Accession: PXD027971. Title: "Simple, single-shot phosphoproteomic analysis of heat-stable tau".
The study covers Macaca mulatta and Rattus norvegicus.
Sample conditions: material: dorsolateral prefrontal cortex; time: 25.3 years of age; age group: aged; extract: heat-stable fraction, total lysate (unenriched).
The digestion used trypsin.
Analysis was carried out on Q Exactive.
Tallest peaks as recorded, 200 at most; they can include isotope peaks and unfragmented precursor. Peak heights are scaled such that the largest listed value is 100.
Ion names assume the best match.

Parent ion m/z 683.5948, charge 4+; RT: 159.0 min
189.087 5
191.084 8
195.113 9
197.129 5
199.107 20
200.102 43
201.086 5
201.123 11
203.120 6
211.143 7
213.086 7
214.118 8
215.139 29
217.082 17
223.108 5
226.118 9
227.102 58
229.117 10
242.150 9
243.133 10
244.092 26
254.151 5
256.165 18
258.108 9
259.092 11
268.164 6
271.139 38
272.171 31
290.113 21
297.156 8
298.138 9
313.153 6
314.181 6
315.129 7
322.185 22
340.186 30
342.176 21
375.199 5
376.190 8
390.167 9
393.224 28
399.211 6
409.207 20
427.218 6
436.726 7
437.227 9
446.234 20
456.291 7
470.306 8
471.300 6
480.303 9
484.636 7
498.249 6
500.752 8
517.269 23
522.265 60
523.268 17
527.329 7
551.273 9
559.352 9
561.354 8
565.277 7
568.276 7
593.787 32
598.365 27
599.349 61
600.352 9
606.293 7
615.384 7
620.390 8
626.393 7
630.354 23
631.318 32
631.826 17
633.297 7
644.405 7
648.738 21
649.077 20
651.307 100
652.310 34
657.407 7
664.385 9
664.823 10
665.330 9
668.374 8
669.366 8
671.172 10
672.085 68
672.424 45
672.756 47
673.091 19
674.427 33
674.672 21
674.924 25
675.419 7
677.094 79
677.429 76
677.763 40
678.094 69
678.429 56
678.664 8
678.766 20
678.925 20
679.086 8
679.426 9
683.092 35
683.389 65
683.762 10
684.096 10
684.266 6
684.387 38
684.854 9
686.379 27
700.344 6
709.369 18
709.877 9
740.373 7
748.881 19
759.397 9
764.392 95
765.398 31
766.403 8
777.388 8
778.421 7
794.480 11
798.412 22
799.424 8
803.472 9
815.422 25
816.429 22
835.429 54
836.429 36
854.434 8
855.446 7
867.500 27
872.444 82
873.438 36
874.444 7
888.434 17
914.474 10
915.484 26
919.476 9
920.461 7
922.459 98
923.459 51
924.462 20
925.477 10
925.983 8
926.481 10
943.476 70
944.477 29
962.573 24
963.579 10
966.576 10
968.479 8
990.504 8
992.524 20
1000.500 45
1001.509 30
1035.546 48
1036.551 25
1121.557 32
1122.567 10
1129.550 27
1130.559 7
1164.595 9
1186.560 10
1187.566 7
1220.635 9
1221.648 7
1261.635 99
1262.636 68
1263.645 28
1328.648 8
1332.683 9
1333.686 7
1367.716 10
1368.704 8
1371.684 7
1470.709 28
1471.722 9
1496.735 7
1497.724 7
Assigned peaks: y2 +FR (322.185); y3 +A (393.224); y4 +E (522.265); y5 +E (651.307); y6 +L (764.392); y7 +A (835.429); y8 +S (922.459); y9 +L (1035.546); y10 +E (1164.595); y11 +P (1261.635); y11(2+) (631.318); y12 +A (1332.683); b4 (470.306); b5 +E (599.349); b6 +S (686.379); b7 +E (815.422); b8 +G (872.444); b8(2+) (436.726); b9 +A (943.476); b10 +G (1000.500); b10(2+) (500.752); b11 +E (1129.550); b11(2+) (565.277); b12 +G (1186.560); b12(2+) (593.787); b14 +AA (1328.648); b14(2+) (664.823); b15(2+) +A (700.344); b16 +A (1470.709); y5-H2O (633.297); y7-H2O(2+) (409.207); b6-H2O (668.374); b7-H2O(2+) (399.211); b8-H2O (854.434); b9-H2O (925.477); a9 (915.484); precursor-H2O(4+) (679.086); internal ES-CO (189.087); internal PE-CO (199.107); internal GAA (200.102); internal EA (201.086); internal LS (201.123); internal AAA (214.118); internal LE-CO (215.139); internal ES (217.082); internal PE (227.102); internal LE (243.133); internal GEG (244.092); internal EGA (258.108); internal EE (259.092); internal GAAA (271.139); internal APE (298.138); internal EGAG (315.129); internal PEL (340.186); internal PELS (427.218); y4 isotope (523.268); b5 isotope (600.352); y5 isotope (652.310); b14(2+) isotope (665.330); y6 isotope (765.398); y6 2nd isotope (766.403); b7 isotope (816.429); y7 isotope (836.429); y8 isotope (923.459); y8 2nd isotope (924.462); b9-H2O isotope (926.481); b9 isotope (944.477); b10 isotope (1001.509); y9 isotope (1036.551); b11 isotope (1130.559); b12 isotope (1187.566); y11 isotope (1262.636); y11 2nd isotope (1263.645); y12 isotope (1333.686); b16 isotope (1471.722)
Hits:
  RLSLESEGAGEGAAAAPELSALEEAFR, 0.99
Mods: none; Molecular formula: C116H187N33O43; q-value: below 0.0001; Measured neutral mass: 2730.350 Da